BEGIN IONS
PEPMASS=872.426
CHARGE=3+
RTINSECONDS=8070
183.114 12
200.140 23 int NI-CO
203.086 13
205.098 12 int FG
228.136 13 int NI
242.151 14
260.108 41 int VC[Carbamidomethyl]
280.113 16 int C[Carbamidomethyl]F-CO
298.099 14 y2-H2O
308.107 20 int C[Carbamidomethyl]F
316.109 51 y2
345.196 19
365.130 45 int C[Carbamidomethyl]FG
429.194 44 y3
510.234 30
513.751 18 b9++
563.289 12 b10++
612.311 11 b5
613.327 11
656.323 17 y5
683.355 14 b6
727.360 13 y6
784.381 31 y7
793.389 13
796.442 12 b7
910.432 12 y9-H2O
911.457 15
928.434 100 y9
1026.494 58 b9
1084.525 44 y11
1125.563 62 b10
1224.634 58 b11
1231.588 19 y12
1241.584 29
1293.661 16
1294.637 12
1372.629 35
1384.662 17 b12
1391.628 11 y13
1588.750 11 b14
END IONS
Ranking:
#1 VLDHFALDDVVC[Carbamidomethyl]FGVGSGANILC[Carbamidomethyl]H - 0.99
Modified residues: carbamidomethylation on C12 and carbamidomethylation on C23; Chemical formula: C115H175N31O35S2; Calculated mass: 2614.2308 Da; Intensity explained: 78%; Bond coverage: 15 of 23; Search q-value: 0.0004; Protein match: Protein NDRG3 (NEMVEDRAFT_v1g247562, A7SUY2); Taxon: Nematostella vectensis; Cleavage: one end was not made by the enzyme; Order not shown by the fragments: V1-F5, G16-S17, N20-I21, C23-H24

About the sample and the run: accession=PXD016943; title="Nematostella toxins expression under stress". Species of origin: Nematostella vectensis. Sample details: material: whole polyps (3 females pooled); strain: North Carolina population; treatment: control (20 °C, normal conditions). The peptides result from digestion with trypsin. Fragmentation: HCD; instrument: Q Exactive.